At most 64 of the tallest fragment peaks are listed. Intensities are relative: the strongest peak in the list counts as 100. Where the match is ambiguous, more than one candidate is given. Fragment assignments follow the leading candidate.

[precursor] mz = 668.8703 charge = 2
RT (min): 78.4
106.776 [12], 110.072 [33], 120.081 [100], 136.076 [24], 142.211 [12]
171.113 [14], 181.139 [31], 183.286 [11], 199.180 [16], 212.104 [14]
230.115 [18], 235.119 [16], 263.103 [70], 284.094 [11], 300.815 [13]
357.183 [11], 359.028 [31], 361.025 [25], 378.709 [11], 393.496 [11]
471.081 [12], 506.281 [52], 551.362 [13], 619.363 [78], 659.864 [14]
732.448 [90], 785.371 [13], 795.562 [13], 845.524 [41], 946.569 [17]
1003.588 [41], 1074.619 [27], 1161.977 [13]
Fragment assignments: 181.139 y1, 506.281 y4, 619.363 y5, 732.448 y6, 845.524 y7, 946.569 y8, 1003.588 y9, 1074.619 y10, 263.103 b2, 659.864 parent-H2O^2, 212.104 int(AGT-H2O), 230.115 int(AGT), 110.072 imm. H, 120.081 imm. F
Assignment: FDAGTLLLSTHR[Label:13C(6)] (99%)
Mods: a heavy SILAC label on R12 | Precursor mass error: +1.4 ppm | Intensity explained: 69% | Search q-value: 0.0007 | From protein: Vacuolar protein-sorting-associated protein 36 (VPS36, Q86VN1) | Protein's organism: Homo sapiens | Measured neutral mass: 1335.726 Da | Order taken from the database: F1-D2, S9-H11

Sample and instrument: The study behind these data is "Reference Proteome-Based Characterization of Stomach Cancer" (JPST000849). Sample source (organism): Homo sapiens. Recorded for this sample: strain: SNU-1; material: cells; health: stomach cancer; fraction: fraction 7. Protein cleavage by trypsin. Instrument used: Q Exactive. Fragmentation used: HCD.